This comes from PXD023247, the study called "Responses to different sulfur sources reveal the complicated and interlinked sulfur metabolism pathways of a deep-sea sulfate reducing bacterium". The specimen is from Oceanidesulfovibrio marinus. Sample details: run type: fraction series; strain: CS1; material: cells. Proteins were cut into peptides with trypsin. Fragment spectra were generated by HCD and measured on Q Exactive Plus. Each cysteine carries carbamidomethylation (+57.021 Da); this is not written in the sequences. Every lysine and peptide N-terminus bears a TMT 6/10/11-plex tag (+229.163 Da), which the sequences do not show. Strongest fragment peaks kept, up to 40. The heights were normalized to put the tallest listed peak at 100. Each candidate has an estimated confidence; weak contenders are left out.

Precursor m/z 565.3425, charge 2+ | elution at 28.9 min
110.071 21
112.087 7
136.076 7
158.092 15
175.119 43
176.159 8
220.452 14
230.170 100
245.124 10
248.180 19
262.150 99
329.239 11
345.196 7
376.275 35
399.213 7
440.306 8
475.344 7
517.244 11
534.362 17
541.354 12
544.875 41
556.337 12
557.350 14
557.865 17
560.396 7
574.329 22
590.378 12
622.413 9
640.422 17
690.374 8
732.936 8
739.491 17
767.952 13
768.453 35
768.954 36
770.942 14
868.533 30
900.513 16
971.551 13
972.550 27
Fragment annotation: 175.12 y1 +R | 262.15 y2 +S | 690.37 y6 | 440.31 b2 +PL | 541.35 b3 +T | 640.42 b4 +V | 739.49 b5 +V | 868.53 b6 +E | 158.09 y1-NH3 | 245.12 y2-NH3 | 622.41 b4-H2O | 556.34 precursor-H2O 2+ | 112.09 imm. R-NH3 | 230.17 tag ion
Top hit: PLTVVESR
Confidence: 99%
Other possibilities: none close
Modified residues: only the fixed ones
Matched intensity: 47%